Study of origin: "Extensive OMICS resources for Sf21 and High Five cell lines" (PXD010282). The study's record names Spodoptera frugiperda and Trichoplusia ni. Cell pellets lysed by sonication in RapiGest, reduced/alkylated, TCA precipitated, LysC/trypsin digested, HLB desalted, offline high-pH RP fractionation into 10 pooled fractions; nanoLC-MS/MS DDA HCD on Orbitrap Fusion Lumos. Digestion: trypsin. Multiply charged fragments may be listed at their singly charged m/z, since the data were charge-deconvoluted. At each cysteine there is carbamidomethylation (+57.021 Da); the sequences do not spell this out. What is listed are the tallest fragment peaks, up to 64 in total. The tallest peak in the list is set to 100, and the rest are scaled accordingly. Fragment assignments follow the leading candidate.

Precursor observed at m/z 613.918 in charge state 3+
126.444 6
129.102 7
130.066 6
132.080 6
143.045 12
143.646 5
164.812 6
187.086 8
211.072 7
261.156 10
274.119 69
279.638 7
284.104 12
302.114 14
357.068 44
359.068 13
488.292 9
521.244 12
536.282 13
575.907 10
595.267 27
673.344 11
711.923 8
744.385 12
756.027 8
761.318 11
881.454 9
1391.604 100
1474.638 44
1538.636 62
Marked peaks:
mz,ion
261.156,y3 +GGK
536.282,y6 +GFA
673.344,y7 +H
744.385,y8 +A
595.267,y11²⁺ +YEH(+15.99)
1391.604,y13 +SD
1538.636,y14 +M(+15.99)
302.114,b2 +DW
129.102,y1-H2O
1474.638,y14-CH4SO
284.104,b2-H2O
274.119,a2
Proposed peptide: DWM(+15.99)SDYEH(+15.99)AHGFAGGK 35%; another sequence or form 65%
Observed mass: 1838.732 Da